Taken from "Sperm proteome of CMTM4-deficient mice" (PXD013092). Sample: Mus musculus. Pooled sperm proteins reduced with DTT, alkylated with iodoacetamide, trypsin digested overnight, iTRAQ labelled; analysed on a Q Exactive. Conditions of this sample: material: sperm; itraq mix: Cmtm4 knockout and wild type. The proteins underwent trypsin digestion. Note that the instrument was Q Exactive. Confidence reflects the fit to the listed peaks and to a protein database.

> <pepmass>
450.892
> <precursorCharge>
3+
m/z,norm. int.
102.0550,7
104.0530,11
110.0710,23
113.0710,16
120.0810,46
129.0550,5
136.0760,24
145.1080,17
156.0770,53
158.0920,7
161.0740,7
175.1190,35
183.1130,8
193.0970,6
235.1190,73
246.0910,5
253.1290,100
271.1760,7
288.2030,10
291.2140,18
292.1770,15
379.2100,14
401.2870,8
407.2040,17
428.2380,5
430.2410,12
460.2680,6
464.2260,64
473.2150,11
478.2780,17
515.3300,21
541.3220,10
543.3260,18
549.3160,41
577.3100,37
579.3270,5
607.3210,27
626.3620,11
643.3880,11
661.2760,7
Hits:
1. [iTRAQ4plex]-FDGILGMGYPH, 0.99
PTMs: an iTRAQ 4-plex tag on the N-terminus
Molecular formula: C60[13C]3H91N14[15N]O16S
Calculated monoisotopic mass: 1349.6560 Da
Matched intensity: 67%
Precursor neutral mass: 1349.654 Da
Assignments:
  104.0530 Imm-M
  110.0710 Imm-H
  120.0810 Imm-F
  136.0760 Imm-Y
  145.1080 whole tag
  156.0770 y1
  235.1190 y2-H2O
  246.0910 internal-GMG
  253.1290 y2
  292.1770 b1
  379.2100 a2
  407.2040 b2
  464.2260 b3
  473.2150 y4
  549.3160 a4
  577.3100 b4
  661.2760 y6